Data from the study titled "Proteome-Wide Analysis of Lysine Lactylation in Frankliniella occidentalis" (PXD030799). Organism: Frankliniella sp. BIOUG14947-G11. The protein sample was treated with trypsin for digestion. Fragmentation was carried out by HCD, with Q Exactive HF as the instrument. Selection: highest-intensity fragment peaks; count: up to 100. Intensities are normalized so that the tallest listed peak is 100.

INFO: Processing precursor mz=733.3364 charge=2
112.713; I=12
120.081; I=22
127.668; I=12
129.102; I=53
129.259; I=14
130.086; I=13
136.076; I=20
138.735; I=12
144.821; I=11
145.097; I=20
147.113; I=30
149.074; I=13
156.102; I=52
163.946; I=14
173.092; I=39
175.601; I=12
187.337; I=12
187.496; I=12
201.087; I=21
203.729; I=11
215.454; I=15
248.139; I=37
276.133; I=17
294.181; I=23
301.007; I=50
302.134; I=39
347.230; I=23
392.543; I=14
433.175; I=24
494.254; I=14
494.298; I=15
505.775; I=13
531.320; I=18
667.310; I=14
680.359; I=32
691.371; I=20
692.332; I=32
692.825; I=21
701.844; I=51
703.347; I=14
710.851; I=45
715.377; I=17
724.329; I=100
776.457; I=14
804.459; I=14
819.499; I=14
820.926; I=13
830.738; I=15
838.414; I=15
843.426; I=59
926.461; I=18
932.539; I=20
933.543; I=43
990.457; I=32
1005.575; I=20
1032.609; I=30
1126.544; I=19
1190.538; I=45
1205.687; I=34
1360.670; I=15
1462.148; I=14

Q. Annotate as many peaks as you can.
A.
120.081	immonium F
129.102	y1-H2O
130.086	y1-NH3
136.076	immonium Y
147.113	y1
248.139	a2
276.133	b2
294.181	y2
494.298	y3
680.359	y5
724.329	prec-H2O++
843.426	y6
926.461	y7-CH4SO
990.457	y7
1126.544	y9-CH4SO
1190.538	y9

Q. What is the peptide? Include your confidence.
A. QFAEM(ox)YADK(lac)FK (prob. 90%)

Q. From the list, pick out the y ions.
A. y1, y2, y3, y5, y6, y7 and y9.